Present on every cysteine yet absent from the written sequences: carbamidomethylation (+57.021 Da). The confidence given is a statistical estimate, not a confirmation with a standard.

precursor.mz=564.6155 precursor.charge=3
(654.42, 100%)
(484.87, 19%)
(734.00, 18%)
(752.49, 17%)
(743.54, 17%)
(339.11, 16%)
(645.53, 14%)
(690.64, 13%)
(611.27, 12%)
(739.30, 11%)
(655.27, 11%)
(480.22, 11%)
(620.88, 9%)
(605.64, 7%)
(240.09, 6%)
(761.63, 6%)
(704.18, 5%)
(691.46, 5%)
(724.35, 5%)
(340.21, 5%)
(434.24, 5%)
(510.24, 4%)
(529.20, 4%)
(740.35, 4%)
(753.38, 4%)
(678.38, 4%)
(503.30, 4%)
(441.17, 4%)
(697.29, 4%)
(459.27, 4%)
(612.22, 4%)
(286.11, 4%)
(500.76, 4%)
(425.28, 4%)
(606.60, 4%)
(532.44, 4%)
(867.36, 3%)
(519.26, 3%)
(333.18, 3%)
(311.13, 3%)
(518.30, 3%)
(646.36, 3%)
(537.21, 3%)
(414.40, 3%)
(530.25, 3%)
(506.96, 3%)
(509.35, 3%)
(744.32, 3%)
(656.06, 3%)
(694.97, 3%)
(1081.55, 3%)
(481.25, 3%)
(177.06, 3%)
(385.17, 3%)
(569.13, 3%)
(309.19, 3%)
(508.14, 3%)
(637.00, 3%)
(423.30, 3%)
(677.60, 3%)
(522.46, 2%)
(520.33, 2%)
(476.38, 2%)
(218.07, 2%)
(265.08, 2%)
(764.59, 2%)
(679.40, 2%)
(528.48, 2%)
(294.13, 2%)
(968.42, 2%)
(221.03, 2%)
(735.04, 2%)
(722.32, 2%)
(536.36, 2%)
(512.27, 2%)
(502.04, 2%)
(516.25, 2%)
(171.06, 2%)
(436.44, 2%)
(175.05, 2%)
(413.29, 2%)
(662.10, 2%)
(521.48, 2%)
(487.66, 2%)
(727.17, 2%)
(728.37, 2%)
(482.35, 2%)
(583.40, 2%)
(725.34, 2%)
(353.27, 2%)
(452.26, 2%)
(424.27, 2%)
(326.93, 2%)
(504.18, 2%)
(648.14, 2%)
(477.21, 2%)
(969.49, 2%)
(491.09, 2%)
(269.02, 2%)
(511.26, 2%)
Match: GLS[Formyl]VPELTQQMFDAK (confidence 75%) or [Formyl]-GLSVPELTQQMFDAK (confidence 15%)
Positional isomers that this scan does not fully resolve.
Precursor neutral mass: 1690.825 Da
Peak identities (best match):
654.42,y11++
484.87,y8++
752.49,y13-H2O++
645.53,y11-H2O++
611.27,y5 or b6
739.30,y6
480.22,y4
724.35,b7
434.24,y7++
740.35,y6 M+1
286.11,b3
867.36,y7
333.18,y3
481.25,y4 M+1
385.17,b4
218.07,y2
968.42,y8
722.32,y6-NH3
725.34,b7 M+1
969.49,y8 M+1

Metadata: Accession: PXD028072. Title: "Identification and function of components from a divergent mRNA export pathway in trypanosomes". The sample was sourced from Trypanosoma cruzi Dm28c. Enzyme used for proteolysis: trypsin. Acquisition instrument: LTQ Orbitrap XL ETD. MS2 resolution: low (0.5 m/z tolerance).